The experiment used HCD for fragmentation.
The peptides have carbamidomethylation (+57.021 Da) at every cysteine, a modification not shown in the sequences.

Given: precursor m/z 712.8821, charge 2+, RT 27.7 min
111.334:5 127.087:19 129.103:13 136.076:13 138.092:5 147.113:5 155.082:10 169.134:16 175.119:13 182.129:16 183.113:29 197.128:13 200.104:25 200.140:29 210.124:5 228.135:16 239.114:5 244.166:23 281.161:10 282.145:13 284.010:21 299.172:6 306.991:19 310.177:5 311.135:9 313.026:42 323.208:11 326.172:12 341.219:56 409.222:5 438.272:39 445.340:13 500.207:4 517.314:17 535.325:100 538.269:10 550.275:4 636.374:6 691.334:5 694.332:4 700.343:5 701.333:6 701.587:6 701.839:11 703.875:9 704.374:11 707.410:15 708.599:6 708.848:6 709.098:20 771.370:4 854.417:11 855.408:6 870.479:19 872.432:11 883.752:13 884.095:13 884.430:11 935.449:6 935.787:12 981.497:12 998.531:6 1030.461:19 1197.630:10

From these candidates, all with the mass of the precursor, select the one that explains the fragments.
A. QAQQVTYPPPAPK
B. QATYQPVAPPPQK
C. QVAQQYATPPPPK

The answer is C.

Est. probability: 0.99
Fragment matches: [(129.103, "y1-H2O"), (136.076, "Y immonium"), (147.113, "y1"), (200.104, "int(AQ)"), (200.140, "a2"), (210.124, "b2-H2O"), (228.135, "b2"), (244.166, "y2"), (281.161, "b3-H2O"), (282.145, "b3-NH3"), (299.172, "b3"), (310.177, "y6-NH3 2+"), (323.208, "y3-H2O"), (341.219, "y3"), (409.222, "b4-H2O"), (438.272, "y4"), (535.325, "y5"), (538.269, "b5-NH3"), (636.374, "y6"), (700.343, "b6-H2O"), (701.333, "b6-NH3"), (703.875, "p-H2O 2+"), (704.374, "p-NH3 2+"), (707.410, "y7"), (870.479, "y8"), (872.432, "b8-H2O"), (981.497, "y9-NH3"), (998.531, "y9"), (1197.630, "y11")]